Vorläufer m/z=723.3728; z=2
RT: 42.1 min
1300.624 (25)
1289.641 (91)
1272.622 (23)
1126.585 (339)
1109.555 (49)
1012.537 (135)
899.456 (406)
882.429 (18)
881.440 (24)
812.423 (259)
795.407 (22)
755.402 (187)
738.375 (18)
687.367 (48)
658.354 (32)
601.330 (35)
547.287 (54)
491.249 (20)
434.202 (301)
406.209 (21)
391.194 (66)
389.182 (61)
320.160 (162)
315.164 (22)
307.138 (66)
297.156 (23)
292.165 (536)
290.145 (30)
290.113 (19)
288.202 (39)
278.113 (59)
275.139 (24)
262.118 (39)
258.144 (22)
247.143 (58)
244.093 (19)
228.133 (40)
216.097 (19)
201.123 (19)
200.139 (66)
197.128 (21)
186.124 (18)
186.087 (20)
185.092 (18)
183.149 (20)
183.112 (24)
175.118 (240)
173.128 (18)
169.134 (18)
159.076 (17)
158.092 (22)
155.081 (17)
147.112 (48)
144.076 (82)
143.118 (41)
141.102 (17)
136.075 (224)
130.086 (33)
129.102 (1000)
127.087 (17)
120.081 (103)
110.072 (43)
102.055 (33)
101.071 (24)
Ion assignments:
m/z 175.118: y1 +R
m/z 290.145: y2 +D
m/z 391.194: y3 +T
m/z 601.330: y5 +PI
m/z 658.354: y6 +G
m/z 755.402: y7 +P
m/z 812.423: y8 +G
m/z 899.456: y9 +S
m/z 1012.537: y10 +L
m/z 1126.585: y11 +N
m/z 1289.641: y12 +Y
m/z 320.160: b2 +[Carbamidomethyl]-VY
m/z 434.202: b3 +N
m/z 547.287: b4 +L
m/z 158.092: y1-NH3
m/z 738.375: y7-NH3
m/z 881.440: y9-H2O
m/z 882.429: y9-NH3
m/z 1109.555: y11-NH3
m/z 1272.622: y12-NH3
m/z 129.102: a1
m/z 292.165: a2
m/z 406.209: a3
m/z 127.087: internal GP-CO
m/z 155.081: internal GP
m/z 173.128: internal LS-CO
m/z 183.112: internal LS-H2O
m/z 200.139: internal NL-CO
m/z 201.123: internal LS
m/z 228.133: internal NL
m/z 258.144: internal LSG
m/z 278.113: internal YN
m/z 297.156: internal NLS-H2O
m/z 315.164: internal NLS
m/z 136.075: imm. Y
Plausible peptides:
  [Carbamidomethyl]-VYNLSGPGPITDR, probability 85%
  none of these, probability 15%
Calculated mass: 1444.7310 Da | Cleavages seen: 11 of 12 | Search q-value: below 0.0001 | Protein: NAD(P)-binding domain-containing protein (PTTT1_LOCUS31397, A0A8J9SAC1) | Precursor neutral mass: 1444.731 Da | Residues the ladder does not order: P9-I10

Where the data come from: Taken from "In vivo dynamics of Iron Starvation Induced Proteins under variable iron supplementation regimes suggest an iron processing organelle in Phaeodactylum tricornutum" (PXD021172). The sample is from Phaeodactylum tricornutum. For digestion, trypsin was used. The measurements were made on Q Exactive Plus.